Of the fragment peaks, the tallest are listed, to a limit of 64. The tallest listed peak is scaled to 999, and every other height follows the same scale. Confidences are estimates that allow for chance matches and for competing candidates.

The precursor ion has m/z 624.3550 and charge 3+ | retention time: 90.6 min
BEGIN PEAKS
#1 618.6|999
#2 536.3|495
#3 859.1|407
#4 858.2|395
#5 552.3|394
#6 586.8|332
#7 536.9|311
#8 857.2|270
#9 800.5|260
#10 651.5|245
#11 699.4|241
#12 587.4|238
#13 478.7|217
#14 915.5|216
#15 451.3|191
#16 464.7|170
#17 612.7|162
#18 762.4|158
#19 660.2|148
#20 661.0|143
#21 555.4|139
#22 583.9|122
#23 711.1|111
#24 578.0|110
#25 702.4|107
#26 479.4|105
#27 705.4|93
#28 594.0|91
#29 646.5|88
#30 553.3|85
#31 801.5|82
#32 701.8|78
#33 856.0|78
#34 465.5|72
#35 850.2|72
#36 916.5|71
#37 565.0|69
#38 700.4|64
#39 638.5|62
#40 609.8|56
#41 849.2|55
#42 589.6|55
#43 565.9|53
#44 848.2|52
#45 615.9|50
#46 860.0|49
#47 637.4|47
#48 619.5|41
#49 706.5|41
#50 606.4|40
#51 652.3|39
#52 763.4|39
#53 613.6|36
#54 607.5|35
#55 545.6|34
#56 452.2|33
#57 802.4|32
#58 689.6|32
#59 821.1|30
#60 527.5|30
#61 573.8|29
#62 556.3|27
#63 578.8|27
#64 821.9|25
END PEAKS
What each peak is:
m/z 451.3: y1
m/z 452.2: y1+i
m/z 478.7: b6^2
m/z 536.3: b7^2
m/z 552.3: y2
m/z 553.3: y2+i
m/z 555.4: y6^2
m/z 578.0: b8-18^2
m/z 583.9: y7^2
m/z 586.8: b8^2
m/z 606.4: b3
m/z 618.6: parent-18^3
m/z 651.5: b9-18^2
m/z 660.2: b9^2
m/z 699.4: y3
m/z 700.4: y3+i
m/z 705.4: b4
m/z 706.5: b4+i
m/z 711.1: b10^2
m/z 762.4: b5
m/z 763.4: b5+i
m/z 800.5: y4
m/z 801.5: y4+i
m/z 915.5: y5
m/z 916.5: y5+i
Peptide call: (+304.21)-STLVGH(+57.02)DTFTK(+304.21)
Confidence: 90%
Chemical formula: C71[13C]14H137N17[15N]4O25
Calculated mass: 1870.0446 Da
Error: -0.7 ppm
Share of listed intensity explained: 57%
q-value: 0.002
Protein match: Streptavidin (P22629)
Neutral mass: 1870.043 Da
Stretches of unproven order: S1-L3

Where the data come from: Material from Homo sapiens was analysed. Proximity labeling screen to identify signaling partners of the G protein alpha subunit Galphaq in HEK293A cells using TurboID fused to wild-type or constitutively active (Q209L) Galphaq, with a plasma membrane-targeted TurboID-CaaX as a non-specific control, each in triplicate. Biotinylated proteins were captured by streptavidin and quantified by TMT10plex multiplexed LC-MS/MS. Sample details: strain: HEK293A; material: cells; extract: streptavidin pulldown of biotinylated proteins; multiplexed conditions: Galphaq(Q209L)-TurboID, Galphaq(wild type)-TurboID, TurboID-CaaX control. The protein sample was treated with trypsin for digestion. The spectra come from Orbitrap Fusion, and fragmentation was by CID. Fragment tolerance: 0.5 m/z.